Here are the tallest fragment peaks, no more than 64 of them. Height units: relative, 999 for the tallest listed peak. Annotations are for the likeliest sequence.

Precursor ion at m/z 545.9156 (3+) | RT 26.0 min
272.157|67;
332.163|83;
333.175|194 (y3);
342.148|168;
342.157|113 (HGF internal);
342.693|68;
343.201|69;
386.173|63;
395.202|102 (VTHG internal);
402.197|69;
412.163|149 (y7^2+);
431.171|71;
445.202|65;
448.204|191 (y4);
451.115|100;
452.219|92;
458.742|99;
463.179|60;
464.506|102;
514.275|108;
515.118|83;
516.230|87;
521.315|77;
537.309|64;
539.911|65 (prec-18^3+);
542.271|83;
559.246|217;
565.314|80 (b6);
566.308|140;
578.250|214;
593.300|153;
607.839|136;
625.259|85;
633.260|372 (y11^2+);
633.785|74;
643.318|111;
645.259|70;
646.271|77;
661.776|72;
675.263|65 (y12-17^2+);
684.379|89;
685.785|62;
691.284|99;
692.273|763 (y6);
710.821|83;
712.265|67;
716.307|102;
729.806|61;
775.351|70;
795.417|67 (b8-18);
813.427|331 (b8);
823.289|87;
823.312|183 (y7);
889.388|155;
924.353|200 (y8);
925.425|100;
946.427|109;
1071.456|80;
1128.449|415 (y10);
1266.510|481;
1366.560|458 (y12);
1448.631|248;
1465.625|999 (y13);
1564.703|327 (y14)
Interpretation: AVVTHGFTMDEN[Deamidated]GEK
How sure: almost certain
Lower-ranked matches: nothing close
Chemical formula: C69H106N18O26S
Share of listed intensity explained: 51%
Bond coverage: 11 of 14
Taxon: Caulobacter vibrioides
Neutral mass: 1634.725 Da
Order not fixed by the main ion series: D10-E11, G13-K15

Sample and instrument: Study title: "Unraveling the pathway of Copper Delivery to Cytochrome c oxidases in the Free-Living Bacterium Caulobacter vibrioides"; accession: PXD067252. Origin (species): Caulobacter vibrioides NA1000. Sample details: strain: NA1000; material: whole cells. Digestion: trypsin. These spectra were measured on timsTOF Pro.